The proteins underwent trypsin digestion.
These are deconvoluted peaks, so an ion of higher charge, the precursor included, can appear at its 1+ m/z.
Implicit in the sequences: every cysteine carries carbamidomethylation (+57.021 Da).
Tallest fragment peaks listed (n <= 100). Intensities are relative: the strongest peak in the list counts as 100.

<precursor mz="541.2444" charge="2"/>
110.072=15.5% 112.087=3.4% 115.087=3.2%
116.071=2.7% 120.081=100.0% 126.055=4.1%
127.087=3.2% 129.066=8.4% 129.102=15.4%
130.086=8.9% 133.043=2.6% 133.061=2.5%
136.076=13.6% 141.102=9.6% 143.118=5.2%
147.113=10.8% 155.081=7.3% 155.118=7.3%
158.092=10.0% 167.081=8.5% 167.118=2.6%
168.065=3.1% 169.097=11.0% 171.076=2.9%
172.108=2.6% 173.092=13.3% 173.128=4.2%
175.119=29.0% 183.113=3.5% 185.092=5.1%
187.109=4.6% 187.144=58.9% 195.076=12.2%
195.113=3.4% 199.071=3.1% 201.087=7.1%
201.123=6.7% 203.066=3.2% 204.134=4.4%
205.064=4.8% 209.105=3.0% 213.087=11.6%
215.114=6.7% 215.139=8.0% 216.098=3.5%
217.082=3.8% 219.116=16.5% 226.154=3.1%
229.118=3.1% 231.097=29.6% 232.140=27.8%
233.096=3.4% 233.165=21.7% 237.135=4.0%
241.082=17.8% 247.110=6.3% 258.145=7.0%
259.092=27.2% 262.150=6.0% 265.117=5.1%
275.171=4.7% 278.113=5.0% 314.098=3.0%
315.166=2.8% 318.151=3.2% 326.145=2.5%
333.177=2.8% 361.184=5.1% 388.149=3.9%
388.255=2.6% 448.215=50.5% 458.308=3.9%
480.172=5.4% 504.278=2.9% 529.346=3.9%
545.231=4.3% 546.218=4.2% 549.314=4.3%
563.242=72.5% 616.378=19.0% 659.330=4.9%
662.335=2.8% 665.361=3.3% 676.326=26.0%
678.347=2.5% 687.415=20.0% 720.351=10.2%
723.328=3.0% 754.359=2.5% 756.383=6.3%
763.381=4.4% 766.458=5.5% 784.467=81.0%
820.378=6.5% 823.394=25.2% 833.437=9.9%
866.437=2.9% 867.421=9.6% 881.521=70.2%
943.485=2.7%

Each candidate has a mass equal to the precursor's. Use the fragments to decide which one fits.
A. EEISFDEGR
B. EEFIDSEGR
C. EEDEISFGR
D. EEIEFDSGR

B, EEFIDSEGR. Looking at matched b and y ions, we get 5 for A, 8 for B, 4 for C and 4 for D.

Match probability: 99%
Explained peaks: [(112.09, "immonium R-NH3"), (120.08, "immonium F"), (158.09, "y_1-NH3"), (175.12, "y_1"), (215.11, "y_2-NH3"), (216.10, "y_4-NH3 2+"), (231.10, "a_2"), (232.14, "y_2"), (241.08, "b_2-H2O"), (259.09, "b_2"), (361.18, "y_3"), (388.15, "b_3-H2O"), (448.22, "y_4"), (545.23, "y_5-H2O"), (546.22, "y_5-NH3"), (563.24, "y_5"), (676.33, "y_6"), (823.39, "y_7")]